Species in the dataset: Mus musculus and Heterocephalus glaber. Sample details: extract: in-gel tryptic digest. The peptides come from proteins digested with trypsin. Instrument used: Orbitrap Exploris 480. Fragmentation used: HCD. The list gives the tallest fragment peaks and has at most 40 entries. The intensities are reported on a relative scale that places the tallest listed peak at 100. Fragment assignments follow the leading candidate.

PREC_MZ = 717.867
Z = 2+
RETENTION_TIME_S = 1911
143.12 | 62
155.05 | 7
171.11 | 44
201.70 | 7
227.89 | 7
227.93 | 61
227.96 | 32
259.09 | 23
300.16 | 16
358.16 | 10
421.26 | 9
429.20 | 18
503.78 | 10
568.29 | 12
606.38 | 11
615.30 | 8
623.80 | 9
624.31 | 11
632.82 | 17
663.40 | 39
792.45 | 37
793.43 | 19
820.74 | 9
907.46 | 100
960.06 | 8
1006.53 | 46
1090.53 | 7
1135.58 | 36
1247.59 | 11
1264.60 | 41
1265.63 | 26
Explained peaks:
421.26,y3+
606.38,y5+
663.40,y6+
792.45,y7+
907.46,y8+
1006.53,y9+
503.78,y9++
1135.58,y10+
568.29,y10++
1264.60,y11+
632.82,y11++
171.11,b2+
300.16,b3+
429.20,b4+
1247.59,y11-NH3+
623.80,y11-H2O++
624.31,y11-NH3++
143.12,a2+
259.09,internal-EE
358.16,internal-VEE
Candidates:
#1 AVEEVDEGGKFVR [high, 99%]
Modifications: none
Theoretical neutral mass: 1433.7151 Da
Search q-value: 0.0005